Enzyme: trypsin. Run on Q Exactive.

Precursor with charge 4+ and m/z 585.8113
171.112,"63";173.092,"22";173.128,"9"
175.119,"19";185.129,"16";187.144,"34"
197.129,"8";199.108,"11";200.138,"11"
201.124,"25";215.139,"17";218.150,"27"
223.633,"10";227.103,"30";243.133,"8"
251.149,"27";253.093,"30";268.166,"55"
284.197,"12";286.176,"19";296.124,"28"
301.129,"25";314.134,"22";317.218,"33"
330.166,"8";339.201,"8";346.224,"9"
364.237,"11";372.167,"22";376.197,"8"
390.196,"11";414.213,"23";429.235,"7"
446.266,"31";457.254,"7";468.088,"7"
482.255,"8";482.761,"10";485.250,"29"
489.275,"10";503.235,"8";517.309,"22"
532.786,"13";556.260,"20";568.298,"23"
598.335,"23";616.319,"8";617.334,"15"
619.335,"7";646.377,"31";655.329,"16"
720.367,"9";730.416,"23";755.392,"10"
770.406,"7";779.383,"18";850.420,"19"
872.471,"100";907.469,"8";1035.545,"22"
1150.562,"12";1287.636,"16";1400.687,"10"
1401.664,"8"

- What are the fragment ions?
  872.47 is y8, 171.11 is b2, 268.17 is ATL-H2O internal, 317.22 is y3, 446.27 is y4, 646.38 is y6, 485.25 is LAYH internal, 296.12 is PES-H2O internal, 218.15 is y2, 201.12 is y2-NH3, 414.21 is YHL internal, 1035.55 is y9, 372.17 is AYH internal, 314.13 is PES internal, 556.26 is PESLE internal, 286.18 is ATL internal, 1287.64 is y11, 655.33 is PESLEV internal, 1150.56 is y10, 200.14 is y2-H2O, 364.24 is HLI internal, 1400.69 is y12, 223.63 is y4++, 330.17 is ESL internal, 907.47 is y15++, 429.24 is y4-NH3

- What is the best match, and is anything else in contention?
  AVATLAYHLIHDYPESLEVAK [almost certain, 99%]

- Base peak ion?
  Peak at m/z 872.471, assigned y8: the last 8 residues (PESLEVAK), charge 1+.

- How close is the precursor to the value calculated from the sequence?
  The calculated m/z comes out at 585.8113, for an error of 0.0 ppm.